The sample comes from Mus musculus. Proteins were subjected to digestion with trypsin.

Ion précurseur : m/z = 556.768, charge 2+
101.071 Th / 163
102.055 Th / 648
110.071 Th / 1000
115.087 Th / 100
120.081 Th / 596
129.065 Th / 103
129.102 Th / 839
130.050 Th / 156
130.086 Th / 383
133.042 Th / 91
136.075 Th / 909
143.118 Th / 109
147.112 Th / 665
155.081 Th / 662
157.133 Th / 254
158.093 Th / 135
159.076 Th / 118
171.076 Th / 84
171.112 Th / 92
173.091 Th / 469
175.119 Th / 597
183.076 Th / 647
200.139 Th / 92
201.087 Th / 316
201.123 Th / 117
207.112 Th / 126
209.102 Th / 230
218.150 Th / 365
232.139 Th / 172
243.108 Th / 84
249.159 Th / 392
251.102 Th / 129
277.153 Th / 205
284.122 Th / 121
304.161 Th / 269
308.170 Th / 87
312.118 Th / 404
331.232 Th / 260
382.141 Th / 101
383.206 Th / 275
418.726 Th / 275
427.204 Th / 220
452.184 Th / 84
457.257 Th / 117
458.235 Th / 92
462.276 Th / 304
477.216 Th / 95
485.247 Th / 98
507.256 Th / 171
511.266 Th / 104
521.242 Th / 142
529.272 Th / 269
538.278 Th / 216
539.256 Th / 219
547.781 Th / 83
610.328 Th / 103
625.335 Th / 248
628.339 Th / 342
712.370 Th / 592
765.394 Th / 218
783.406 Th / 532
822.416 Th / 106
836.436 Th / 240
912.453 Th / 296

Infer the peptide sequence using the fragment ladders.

Precursor m/z 556.768 at 2+ works out to 1111.521 Da neutral mass.

The y-ion series, read from the C-terminus, with a start of 19.018 (water plus a proton):
y1 147.112: +128.094 = K
y2 218.150: +71.038 = A
y3 331.232: +113.082 = L/I
y4 462.276: +131.044 = M
y5 625.335: +163.059 = Y
y6 712.370: +87.035 = S
y7 783.406: +71.036 = A
y8 912.453: +129.047 = E
The gap from the last y ion to the whole peptide (MH+) is 200.08, which corresponds to possibly A + E (order not shown)

Sequence with mass gaps: [200.08]EASYMLAK. L stands for leucine or isoleucine, which have the same mass.

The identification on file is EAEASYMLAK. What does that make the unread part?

Gap 200.08 -> EA (200.080)
Its calculated mass is 1111.522 Da, and the precursor gives 1111.521.

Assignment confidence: 0.99
Annotation: immonium Y at 136.075; y1-H2O at 129.102; y1 at 147.112; a1 at 102.055; b2-H2O at 183.076; y6 at 712.370; y7 at 783.406; a2 at 173.091; b3-H2O at 312.118; y1-NH3 at 130.086; y2 at 218.150; b2 at 201.087; y4 at 462.276; y8 at 912.453; y7-H2O^2+ at 383.206; y3 at 331.232; y5 at 625.335; y7-H2O at 765.394; SY internal at 251.102; AS internal at 159.076; y2-NH3 at 201.123; SYM internal at 382.141; y2-H2O at 200.139